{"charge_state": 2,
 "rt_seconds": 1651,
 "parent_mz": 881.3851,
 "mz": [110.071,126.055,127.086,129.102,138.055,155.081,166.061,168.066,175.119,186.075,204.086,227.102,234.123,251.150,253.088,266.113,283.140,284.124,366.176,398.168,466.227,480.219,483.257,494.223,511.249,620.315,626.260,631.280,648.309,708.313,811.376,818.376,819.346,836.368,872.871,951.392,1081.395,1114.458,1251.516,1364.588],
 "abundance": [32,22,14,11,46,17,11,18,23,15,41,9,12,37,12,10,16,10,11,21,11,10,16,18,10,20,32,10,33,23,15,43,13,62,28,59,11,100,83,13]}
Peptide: GPENLHYDQGC(+57.02)QTSR, secure, 99%
Source protein: Zinc finger MYM-type protein 2 (ZMYM2, Q9UBW7)
Residues: 813-827
Organism: Homo sapiens
Neutral mass: 1760.756 Da
Residues the ladder does not order: G1-P2, G10-S14
Peak labels: y9 at 1114.46, y10 at 1251.52, y7 at 836.37, y8 at 951.39, int(LH) at 251.15, b6 at 648.31, imm(H) at 110.07, y10²⁺ at 626.26, precursor-NH3²⁺ at 872.87, y6 at 708.31, y1 at 175.12, b4 at 398.17, a6 at 620.32, b5-NH3 at 494.22, b2 at 155.08, a5 at 483.26, b7 at 811.38, a2 at 127.09, y11 at 1364.59, y7-NH3 at 819.35, b5 at 511.25, b3-H2O at 266.11, b6-NH3 at 631.28, b3 at 284.12, int(PE) at 227.10

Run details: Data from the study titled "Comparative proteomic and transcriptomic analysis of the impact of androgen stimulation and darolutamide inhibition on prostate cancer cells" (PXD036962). The sample derives from Homo sapiens. Recorded for this sample: strain: VCaP; material: prostate cancer cell line. Protein digestion was performed with trypsin. Precursors were fragmented using HCD; instrument: Q Exactive Plus.